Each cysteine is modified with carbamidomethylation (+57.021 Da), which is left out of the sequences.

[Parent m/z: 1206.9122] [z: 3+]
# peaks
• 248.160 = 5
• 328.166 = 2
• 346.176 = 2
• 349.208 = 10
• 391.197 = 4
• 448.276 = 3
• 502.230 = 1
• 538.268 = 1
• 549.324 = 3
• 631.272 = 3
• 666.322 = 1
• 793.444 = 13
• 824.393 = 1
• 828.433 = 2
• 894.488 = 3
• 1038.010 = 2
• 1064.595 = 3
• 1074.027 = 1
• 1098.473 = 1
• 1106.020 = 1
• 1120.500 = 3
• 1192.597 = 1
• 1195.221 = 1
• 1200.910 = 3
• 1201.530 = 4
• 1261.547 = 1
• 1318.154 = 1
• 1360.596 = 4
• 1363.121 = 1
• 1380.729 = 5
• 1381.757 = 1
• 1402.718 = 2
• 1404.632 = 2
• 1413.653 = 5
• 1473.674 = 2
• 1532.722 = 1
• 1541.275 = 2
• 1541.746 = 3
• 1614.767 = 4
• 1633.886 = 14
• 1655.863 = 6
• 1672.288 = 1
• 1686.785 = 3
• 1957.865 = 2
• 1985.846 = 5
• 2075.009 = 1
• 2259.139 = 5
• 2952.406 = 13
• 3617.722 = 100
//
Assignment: none found
Neutral mass: 3617.715 Da

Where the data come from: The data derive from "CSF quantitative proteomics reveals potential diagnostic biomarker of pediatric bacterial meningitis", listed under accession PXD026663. Source organism: Homo sapiens. Label-free proteomics of cerebrospinal fluid from children with bacterial meningitis, viral meningitis and non-infected hospital controls. The aim is to find proteins that distinguish bacterial meningitis from the other groups as diagnostic biomarkers. Experimental condition: material: cerebrospinal fluid. Proteins were cut into peptides with trypsin. The spectra were recorded on Q Exactive. The peak lists were processed by MaxQuant, which moves fragments of known charge to their 1+ m/z.